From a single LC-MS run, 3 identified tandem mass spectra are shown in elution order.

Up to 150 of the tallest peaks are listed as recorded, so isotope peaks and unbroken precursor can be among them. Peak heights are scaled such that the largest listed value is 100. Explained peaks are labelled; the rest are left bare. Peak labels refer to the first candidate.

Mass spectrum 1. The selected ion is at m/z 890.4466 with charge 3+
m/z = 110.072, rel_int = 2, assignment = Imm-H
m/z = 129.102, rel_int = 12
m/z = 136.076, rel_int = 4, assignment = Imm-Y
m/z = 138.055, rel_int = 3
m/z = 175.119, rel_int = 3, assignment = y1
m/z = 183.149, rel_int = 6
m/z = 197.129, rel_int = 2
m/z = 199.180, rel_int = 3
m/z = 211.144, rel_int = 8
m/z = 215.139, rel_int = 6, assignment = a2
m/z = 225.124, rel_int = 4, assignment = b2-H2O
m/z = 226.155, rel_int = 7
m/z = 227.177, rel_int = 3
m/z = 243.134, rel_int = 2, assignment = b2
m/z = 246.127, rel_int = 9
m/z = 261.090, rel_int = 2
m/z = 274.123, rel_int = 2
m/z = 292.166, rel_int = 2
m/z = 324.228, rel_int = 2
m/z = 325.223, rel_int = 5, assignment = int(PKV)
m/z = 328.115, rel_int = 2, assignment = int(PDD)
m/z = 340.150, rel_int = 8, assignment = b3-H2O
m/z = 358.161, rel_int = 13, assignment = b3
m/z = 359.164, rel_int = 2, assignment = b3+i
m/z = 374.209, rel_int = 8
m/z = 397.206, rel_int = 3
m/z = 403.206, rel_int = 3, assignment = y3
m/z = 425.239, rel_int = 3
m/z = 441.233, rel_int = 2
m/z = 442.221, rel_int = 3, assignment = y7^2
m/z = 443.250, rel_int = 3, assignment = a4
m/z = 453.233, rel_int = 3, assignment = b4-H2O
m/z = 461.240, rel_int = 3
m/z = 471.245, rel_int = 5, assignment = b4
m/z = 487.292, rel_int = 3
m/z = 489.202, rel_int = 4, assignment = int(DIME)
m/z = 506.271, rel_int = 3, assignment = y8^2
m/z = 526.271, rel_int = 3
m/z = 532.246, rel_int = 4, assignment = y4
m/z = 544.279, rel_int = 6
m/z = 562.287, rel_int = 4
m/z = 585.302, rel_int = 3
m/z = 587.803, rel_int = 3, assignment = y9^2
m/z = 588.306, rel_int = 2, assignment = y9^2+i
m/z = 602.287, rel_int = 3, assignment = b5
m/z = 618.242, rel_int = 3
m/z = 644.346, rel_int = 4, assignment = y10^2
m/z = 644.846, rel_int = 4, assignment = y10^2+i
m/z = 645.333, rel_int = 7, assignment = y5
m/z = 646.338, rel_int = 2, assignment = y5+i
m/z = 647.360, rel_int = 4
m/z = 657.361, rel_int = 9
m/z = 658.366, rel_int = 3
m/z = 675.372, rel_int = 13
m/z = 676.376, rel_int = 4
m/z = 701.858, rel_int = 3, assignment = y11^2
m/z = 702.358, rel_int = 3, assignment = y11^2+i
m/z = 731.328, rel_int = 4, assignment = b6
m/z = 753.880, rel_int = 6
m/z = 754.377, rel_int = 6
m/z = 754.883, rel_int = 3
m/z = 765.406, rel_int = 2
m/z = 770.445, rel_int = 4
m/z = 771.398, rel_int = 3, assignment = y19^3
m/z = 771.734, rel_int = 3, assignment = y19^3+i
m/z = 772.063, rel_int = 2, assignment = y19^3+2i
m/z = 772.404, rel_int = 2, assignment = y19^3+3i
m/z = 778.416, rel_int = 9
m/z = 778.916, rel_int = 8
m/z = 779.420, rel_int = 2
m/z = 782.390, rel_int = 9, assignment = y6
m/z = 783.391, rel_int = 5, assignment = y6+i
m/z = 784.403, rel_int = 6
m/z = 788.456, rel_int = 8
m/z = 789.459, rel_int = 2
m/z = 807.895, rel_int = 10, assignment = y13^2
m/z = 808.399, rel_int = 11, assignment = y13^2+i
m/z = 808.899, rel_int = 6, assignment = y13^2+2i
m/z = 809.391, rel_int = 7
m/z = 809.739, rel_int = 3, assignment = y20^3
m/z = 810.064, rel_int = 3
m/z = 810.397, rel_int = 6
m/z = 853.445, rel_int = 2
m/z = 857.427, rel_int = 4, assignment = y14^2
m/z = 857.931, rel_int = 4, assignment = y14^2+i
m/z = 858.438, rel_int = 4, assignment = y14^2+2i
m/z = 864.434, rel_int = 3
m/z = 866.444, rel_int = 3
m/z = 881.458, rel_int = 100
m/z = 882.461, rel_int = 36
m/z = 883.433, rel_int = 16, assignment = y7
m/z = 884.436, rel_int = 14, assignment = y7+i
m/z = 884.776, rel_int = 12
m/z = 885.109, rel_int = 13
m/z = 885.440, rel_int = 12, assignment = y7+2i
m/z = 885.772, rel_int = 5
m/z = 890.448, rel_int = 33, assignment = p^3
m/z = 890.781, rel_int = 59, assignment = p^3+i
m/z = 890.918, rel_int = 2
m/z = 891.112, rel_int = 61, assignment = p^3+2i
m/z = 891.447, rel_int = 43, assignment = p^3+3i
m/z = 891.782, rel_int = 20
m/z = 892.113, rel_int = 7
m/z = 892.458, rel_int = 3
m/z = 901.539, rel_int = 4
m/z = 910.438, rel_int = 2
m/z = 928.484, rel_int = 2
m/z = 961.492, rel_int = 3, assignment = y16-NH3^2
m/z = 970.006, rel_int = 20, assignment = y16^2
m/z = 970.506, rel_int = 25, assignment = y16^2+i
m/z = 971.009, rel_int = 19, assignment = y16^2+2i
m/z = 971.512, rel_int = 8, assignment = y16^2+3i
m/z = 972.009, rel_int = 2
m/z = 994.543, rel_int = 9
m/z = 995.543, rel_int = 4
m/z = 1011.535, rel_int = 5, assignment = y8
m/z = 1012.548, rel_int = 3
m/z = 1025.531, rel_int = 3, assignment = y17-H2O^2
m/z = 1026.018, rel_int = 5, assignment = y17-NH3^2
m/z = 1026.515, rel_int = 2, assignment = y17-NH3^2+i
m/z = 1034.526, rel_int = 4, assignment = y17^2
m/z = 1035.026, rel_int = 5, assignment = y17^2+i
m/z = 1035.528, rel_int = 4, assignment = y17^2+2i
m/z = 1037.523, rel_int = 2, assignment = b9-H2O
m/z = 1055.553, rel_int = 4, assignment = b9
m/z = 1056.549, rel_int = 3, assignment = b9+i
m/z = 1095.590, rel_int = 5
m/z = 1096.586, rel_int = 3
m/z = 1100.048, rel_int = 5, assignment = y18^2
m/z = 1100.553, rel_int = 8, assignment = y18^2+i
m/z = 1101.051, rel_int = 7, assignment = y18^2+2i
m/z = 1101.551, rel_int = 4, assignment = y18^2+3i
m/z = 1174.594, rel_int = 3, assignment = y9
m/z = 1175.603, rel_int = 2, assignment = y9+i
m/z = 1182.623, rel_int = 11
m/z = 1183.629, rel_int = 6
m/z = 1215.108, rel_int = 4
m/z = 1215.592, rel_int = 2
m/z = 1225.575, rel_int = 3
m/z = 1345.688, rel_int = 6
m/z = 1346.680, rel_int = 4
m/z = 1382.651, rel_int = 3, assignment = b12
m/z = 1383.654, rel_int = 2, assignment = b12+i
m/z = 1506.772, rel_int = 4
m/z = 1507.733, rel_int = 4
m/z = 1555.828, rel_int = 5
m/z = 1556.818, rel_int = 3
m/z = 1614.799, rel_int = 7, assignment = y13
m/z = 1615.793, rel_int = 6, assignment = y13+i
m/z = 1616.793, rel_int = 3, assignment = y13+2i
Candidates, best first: {"ELDIMEPKVPDDIYKTHLENNR": 0.99}
Matched intensity: 54%
Backbone bonds with an ion: 17 of 21
Precursor neutral mass: 2668.318 Da
Stretches of unproven order: E1-L2, P7-K8, P10-D11

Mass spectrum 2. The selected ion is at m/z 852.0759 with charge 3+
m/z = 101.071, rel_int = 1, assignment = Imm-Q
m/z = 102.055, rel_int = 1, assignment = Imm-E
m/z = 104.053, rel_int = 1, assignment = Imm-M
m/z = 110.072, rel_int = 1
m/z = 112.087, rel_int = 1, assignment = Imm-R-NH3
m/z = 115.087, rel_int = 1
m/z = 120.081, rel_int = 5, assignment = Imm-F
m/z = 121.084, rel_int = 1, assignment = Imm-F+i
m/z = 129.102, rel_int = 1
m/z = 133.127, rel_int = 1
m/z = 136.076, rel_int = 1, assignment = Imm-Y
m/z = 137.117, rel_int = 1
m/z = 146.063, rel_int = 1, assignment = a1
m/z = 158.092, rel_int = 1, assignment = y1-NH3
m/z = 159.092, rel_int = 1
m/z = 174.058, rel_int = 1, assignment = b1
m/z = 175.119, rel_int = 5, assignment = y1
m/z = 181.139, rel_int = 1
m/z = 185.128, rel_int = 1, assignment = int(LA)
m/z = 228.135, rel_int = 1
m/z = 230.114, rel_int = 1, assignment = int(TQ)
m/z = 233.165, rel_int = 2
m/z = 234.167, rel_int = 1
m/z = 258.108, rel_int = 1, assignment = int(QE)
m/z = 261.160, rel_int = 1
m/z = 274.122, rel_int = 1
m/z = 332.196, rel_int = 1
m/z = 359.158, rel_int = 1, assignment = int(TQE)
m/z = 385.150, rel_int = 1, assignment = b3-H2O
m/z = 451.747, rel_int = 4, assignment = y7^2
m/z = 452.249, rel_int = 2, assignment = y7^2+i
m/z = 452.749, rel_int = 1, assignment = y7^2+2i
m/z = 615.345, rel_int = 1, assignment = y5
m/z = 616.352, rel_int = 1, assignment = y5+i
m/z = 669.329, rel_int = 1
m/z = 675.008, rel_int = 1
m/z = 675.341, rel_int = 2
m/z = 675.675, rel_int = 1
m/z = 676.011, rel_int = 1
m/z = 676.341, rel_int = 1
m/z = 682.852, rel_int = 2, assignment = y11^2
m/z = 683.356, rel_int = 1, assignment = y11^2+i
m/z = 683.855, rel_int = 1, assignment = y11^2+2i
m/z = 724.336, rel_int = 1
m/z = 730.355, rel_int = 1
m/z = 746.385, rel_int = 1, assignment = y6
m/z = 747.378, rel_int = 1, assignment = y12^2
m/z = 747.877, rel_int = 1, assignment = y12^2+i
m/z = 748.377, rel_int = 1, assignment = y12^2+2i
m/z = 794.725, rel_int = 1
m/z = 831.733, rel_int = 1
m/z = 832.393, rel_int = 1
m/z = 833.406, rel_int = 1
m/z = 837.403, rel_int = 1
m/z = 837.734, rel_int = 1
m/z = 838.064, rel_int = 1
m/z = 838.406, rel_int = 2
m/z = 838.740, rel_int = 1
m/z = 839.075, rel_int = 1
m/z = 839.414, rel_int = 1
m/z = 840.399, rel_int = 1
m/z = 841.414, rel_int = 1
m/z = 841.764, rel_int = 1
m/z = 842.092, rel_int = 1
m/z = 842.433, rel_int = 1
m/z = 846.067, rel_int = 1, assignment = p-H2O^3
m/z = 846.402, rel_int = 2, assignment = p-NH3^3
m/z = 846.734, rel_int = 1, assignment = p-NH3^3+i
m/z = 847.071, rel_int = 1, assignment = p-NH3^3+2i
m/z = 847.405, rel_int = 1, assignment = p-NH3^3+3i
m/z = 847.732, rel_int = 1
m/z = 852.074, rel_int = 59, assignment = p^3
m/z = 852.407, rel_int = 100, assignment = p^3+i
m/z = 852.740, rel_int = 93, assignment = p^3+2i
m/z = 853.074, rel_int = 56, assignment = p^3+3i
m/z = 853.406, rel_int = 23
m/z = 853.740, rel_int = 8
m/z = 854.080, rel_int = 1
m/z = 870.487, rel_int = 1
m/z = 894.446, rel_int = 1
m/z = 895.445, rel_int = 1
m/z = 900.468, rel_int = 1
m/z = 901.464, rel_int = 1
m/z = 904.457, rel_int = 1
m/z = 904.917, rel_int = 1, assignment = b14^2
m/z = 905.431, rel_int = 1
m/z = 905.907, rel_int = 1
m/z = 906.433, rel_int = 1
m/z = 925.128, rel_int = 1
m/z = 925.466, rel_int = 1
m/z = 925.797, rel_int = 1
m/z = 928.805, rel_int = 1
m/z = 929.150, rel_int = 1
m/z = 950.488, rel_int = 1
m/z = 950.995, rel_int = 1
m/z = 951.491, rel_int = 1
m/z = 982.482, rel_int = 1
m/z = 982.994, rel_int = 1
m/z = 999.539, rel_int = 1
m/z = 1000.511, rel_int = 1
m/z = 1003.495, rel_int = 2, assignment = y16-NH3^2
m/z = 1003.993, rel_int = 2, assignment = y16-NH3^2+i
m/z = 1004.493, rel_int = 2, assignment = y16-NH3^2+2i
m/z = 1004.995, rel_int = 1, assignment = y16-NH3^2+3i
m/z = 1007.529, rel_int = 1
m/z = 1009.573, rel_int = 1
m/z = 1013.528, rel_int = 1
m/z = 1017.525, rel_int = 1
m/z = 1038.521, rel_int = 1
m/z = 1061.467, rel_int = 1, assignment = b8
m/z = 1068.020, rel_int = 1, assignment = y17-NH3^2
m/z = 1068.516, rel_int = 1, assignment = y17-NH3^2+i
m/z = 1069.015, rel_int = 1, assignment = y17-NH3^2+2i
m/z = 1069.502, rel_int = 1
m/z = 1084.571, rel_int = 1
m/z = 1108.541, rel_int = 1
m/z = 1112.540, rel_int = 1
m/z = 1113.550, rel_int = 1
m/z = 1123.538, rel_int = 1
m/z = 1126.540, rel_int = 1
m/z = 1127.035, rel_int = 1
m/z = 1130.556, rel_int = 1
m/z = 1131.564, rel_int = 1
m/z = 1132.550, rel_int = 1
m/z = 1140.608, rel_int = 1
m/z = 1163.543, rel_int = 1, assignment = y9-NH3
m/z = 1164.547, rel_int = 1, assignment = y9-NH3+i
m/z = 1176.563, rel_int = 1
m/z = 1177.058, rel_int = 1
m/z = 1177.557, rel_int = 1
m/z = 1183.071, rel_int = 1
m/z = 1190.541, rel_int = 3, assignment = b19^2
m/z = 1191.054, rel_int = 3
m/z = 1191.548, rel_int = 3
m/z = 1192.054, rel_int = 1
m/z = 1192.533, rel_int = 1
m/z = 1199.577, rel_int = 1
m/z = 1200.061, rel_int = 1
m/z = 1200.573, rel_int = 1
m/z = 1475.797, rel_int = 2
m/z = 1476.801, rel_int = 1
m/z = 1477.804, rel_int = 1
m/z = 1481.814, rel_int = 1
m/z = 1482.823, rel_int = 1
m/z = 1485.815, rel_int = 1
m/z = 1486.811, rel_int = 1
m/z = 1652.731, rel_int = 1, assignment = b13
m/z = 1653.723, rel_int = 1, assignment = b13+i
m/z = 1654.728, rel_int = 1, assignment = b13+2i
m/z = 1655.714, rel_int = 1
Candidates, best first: {"[Acetyl]-MTQEPFREELAYDRMPTLER": 0.99}
Matched intensity: 79%
Backbone bonds with an ion: 7 of 19
Precursor neutral mass: 2553.206 Da
Stretches of unproven order: T2-E8, L10-D13, P16-E19

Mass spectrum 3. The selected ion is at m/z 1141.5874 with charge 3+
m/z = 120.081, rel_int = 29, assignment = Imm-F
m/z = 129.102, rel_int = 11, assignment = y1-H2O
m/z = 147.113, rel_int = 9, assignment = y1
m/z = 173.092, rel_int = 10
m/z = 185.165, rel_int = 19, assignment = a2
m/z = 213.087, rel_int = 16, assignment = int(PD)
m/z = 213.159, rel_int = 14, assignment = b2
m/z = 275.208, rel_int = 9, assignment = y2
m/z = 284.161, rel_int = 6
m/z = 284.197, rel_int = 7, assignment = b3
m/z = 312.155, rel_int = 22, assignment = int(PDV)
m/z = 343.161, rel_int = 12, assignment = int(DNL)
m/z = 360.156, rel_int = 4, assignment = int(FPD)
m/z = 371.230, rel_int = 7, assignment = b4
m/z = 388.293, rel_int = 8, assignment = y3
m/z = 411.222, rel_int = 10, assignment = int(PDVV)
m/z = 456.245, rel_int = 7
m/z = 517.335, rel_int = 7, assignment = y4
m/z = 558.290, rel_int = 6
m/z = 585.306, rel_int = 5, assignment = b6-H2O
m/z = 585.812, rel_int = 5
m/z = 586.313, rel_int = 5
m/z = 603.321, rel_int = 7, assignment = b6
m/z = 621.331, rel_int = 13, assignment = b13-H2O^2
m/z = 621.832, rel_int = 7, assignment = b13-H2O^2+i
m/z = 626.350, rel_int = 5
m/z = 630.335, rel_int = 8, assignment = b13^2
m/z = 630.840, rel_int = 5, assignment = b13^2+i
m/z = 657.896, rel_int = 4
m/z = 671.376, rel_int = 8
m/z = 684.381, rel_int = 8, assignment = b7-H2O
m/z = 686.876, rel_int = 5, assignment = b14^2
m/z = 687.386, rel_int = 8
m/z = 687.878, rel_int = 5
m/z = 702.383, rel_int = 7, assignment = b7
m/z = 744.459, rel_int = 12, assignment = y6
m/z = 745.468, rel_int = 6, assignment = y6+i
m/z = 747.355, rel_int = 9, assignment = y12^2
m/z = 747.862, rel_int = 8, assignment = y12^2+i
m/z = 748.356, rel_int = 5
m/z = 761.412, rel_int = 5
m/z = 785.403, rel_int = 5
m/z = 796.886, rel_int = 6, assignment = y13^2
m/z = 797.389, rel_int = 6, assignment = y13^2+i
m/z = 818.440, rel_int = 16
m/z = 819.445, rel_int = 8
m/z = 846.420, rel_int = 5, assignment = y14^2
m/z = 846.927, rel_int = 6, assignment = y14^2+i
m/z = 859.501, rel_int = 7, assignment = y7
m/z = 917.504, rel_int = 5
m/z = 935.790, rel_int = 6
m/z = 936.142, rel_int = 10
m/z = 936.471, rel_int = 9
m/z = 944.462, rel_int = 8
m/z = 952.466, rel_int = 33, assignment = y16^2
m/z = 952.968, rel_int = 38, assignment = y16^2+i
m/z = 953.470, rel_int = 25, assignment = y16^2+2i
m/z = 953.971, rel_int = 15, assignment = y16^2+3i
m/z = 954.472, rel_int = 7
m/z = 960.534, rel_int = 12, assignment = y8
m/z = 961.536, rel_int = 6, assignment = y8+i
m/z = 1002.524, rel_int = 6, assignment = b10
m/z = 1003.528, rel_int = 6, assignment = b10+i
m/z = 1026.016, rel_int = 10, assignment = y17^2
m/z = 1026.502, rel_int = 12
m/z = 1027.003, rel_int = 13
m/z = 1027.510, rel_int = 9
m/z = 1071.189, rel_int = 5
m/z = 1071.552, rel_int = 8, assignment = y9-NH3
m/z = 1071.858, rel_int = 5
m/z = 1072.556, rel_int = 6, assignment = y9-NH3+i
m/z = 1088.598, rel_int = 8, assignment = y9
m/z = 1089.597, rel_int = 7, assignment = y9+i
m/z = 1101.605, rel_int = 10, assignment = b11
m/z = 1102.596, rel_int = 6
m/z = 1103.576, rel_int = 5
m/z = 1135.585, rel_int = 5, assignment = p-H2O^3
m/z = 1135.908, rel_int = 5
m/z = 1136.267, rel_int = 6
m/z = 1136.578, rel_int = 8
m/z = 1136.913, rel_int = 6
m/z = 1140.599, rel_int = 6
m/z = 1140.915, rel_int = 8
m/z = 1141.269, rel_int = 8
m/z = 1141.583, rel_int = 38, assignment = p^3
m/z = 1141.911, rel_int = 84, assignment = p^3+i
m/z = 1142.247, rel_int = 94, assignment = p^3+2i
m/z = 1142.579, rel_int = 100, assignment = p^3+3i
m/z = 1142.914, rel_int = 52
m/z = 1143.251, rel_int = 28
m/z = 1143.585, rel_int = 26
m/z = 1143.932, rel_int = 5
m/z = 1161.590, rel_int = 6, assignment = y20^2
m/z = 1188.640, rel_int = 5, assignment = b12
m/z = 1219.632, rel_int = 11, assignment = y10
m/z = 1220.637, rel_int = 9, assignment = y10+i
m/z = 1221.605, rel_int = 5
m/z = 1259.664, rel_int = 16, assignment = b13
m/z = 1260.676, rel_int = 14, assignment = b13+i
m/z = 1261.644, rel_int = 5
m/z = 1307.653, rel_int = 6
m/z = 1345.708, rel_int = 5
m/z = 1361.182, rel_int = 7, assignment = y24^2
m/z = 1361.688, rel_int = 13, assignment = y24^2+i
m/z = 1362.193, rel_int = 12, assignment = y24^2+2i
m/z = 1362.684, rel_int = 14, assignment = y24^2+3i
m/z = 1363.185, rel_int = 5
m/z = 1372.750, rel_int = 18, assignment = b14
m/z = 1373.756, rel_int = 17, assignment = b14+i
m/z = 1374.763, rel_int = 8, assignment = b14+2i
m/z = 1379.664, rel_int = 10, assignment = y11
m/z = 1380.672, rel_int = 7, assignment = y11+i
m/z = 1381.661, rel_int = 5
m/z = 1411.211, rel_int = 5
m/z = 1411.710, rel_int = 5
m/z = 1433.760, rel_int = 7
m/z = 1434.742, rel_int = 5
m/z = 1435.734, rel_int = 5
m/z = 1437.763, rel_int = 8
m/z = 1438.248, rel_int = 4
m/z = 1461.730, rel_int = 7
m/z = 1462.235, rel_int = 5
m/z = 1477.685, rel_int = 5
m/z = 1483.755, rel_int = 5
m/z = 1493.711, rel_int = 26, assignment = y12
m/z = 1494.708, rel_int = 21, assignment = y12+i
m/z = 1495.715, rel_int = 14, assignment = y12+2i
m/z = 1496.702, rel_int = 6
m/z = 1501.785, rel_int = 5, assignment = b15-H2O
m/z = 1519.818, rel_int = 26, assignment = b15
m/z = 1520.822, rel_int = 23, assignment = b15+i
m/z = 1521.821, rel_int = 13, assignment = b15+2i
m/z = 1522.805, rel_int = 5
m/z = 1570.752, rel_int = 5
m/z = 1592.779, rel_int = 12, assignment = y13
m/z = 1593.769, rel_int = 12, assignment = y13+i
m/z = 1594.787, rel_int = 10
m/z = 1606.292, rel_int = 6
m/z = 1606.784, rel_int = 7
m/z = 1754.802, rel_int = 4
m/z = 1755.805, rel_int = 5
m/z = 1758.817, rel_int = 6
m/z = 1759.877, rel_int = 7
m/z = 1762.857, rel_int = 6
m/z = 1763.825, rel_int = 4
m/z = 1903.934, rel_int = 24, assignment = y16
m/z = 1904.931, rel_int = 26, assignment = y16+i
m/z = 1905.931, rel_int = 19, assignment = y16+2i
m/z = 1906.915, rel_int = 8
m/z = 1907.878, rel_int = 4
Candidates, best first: {"VIASMTVGKDVSALFPDVVNC[Carbamidomethyl]MQTDNLELKK": 0.99}
Matched intensity: 69%
Backbone bonds with an ion: 24 of 30
Precursor neutral mass: 3421.740 Da
Stretches of unproven order: V1-I2, M5-T6, G8-D10, P16-D17, N26-L27

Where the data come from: The sample analysed here came from Homo sapiens. The sample: extract: whole proteome; method: triplex SILAC (light/medium/heavy), basic reversed-phase fractionation, Q Exactive; silac mix: light DMSO, medium lenalidomide 1 uM, heavy lenalidomide 10 uM; fraction: 04. The proteins underwent trypsin digestion. Fragmentation used: HCD.